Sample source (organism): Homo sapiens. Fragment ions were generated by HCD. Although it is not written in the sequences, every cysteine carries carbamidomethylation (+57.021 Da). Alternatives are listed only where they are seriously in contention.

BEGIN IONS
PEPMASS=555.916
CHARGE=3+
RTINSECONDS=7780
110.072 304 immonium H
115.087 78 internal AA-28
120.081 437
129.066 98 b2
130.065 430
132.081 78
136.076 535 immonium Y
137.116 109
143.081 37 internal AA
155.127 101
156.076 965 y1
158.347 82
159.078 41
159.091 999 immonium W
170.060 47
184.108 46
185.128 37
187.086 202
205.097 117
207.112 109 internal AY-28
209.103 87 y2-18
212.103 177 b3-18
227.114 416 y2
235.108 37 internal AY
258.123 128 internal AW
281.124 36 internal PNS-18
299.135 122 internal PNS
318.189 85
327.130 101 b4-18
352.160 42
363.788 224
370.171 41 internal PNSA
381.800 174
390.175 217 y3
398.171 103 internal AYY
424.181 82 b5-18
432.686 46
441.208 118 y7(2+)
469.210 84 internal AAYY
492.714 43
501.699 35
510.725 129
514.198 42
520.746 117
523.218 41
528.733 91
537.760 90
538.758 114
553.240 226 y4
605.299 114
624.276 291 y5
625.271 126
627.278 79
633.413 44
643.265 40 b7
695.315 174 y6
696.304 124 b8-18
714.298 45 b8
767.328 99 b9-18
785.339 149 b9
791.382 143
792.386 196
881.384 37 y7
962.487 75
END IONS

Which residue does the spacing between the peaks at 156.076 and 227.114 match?
The distance between the peaks is 71.038, which fits the residue mass of alanine (A), 71.037.

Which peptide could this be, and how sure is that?
AGTDPNSAAWAAYYAH [very strong, 99%]

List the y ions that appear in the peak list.
y1, y2, y3, y4, y5, y6 and y7.